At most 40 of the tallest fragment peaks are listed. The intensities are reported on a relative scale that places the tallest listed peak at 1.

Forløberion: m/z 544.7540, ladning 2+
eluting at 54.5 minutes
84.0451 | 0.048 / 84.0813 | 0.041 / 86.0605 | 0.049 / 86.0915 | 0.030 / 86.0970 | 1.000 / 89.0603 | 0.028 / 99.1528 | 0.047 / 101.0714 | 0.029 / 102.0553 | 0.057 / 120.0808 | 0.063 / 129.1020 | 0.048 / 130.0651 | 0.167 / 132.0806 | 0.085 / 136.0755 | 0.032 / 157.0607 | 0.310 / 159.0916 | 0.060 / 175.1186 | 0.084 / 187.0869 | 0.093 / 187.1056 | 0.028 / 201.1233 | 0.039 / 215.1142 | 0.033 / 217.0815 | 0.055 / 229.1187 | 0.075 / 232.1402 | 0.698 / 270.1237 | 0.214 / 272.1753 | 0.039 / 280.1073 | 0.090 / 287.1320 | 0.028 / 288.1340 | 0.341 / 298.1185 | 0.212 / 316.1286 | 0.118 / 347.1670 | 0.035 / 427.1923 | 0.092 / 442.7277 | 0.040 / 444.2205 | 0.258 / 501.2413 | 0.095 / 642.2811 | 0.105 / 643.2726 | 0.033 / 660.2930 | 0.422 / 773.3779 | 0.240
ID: EWIDTPDGR
Confidence in the match: 0.99
Also possible: n/a
Modified residues: none
Formula: C47H69N13O17
Intensity explained: 72%
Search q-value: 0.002
Peptide ends: one end was not made by the enzyme
Order not shown by the fragments: E1-W2, D4-T5
Peak labels:
84.0451 | 0.048 (E-H2O immonium) / 84.0813 | 0.041 (unassigned) / 86.0605 | 0.049 (unassigned) / 86.0915 | 0.030 (unassigned) / 86.0970 | 1.000 (L/I immonium) / 89.0603 | 0.028 (unassigned) / 99.1528 | 0.047 (unassigned) / 101.0714 | 0.029 (unassigned) / 102.0553 | 0.057 (a1) / 120.0808 | 0.063 (unassigned) / 129.1020 | 0.048 (unassigned) / 130.0651 | 0.167 (unassigned) / 132.0806 | 0.085 (unassigned) / 136.0755 | 0.032 (unassigned) / 157.0607 | 0.310 (unassigned) / 159.0916 | 0.060 (W immonium) / 175.1186 | 0.084 (y1) / 187.0869 | 0.093 (unassigned) / 187.1056 | 0.028 (unassigned) / 201.1233 | 0.039 (internal-ID-CO) / 215.1142 | 0.033 (y2-NH3) / 217.0815 | 0.055 (internal-DT) / 229.1187 | 0.075 (internal-ID) / 232.1402 | 0.698 (y2) / 270.1237 | 0.214 (unassigned) / 272.1753 | 0.039 (unassigned) / 280.1073 | 0.090 (unassigned) / 287.1320 | 0.028 (unassigned) / 288.1340 | 0.341 (a2) / 298.1185 | 0.212 (b2-H2O) / 316.1286 | 0.118 (b2) / 347.1670 | 0.035 (y3) / 427.1923 | 0.092 (y4-NH3) / 442.7277 | 0.040 (unassigned) / 444.2205 | 0.258 (y4) / 501.2413 | 0.095 (unassigned) / 642.2811 | 0.105 (y6-H2O) / 643.2726 | 0.033 (y6-NH3) / 660.2930 | 0.422 (y6) / 773.3779 | 0.240 (y7)

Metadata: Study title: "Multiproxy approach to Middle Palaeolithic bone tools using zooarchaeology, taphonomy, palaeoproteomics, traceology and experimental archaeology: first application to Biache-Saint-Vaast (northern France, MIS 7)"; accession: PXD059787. Enzymatic digestion was performed using trypsin. Fragmentation was done with HCD.